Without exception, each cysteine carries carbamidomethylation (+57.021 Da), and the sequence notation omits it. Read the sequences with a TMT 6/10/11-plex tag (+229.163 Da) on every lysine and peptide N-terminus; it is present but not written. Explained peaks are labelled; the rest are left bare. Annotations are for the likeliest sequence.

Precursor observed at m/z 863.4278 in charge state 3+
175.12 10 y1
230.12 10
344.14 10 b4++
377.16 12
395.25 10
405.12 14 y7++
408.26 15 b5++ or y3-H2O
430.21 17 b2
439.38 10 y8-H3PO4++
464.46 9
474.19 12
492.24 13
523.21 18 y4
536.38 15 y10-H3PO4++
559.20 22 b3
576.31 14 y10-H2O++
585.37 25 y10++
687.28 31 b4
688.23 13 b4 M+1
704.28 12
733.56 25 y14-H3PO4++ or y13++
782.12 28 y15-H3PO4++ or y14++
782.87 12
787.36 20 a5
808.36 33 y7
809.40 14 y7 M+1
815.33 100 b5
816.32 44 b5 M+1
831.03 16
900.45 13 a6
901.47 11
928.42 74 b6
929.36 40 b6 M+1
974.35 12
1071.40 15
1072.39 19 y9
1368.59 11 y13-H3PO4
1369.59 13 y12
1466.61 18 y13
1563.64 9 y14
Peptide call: AEEQQLPPPLSPPS[+79.9663]PSTPNHR (confidence 0.90); alternatively AEEQQLPPPLSPPSPST[+79.9663]PNHR (confidence 0.05)
Too few site-determining ions to place the modification firmly.
Modified residues: phosphorylation on S14
Error: -0.7 ppm
From protein: Myosin phosphatase Rho-interacting protein (MPRIP, Q6WCQ1)
Protein positions: 279-299
Order taken from the database: A1-E2, L10-S11, P13-S14, P15-T17, P18-H20

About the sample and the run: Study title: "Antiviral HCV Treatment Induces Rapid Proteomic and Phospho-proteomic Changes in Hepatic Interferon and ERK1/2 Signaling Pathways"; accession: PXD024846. Organism(s): Homo sapiens. Conditions of this sample: material: liver biopsy; clinical group: chronic hepatitis C virus infection; treatment: before and after direct-acting antiviral therapy mixed in TMT plex. The data come from Orbitrap Fusion. Fragments were measured at unit resolution, so match them within 0.5 m/z.